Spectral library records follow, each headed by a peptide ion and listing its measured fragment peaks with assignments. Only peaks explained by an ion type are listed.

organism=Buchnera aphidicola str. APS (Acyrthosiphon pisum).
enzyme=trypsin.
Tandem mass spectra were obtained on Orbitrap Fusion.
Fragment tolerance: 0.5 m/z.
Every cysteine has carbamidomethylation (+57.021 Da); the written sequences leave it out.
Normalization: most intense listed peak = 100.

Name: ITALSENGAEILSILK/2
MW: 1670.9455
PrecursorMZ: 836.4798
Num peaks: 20
147.13 33 y1
187.18 27 a2
197.10 53 b2-H2O
242.20 24 y2-H2O
260.21 34 y2
268.20 100 b3-H2O
286.28 39 b3
355.26 20 y3-H2O
371.29 27 a4
373.24 27 y3
460.37 27 y4
486.33 21 b5
686.54 28 y6
711.41 20 b7-H2O
943.64 46 y9
1057.63 54 y10
1186.80 40 y11
1273.79 78 y12
1386.95 20 y13
1457.97 24 y14
Confidence: very strong

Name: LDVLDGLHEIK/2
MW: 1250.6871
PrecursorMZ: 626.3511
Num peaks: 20
129.11 41 y1-H2O
147.21 32 y1
201.12 44 a2
229.07 100 b2
260.22 29 y2
311.22 14 b3-NH3 or y5-H2O++
328.19 44 b3
389.33 13 y3
462.79 21 y8++
512.48 45 y9++
526.40 33 y4
538.29 46 b5-H2O
696.56 31 y6
811.50 93 y7
812.51 16 y7 13C
924.62 67 y8
925.65 16 y8 13C
992.65 23 b9
1023.72 28 y9
1138.70 22 y10
Confidence: very strong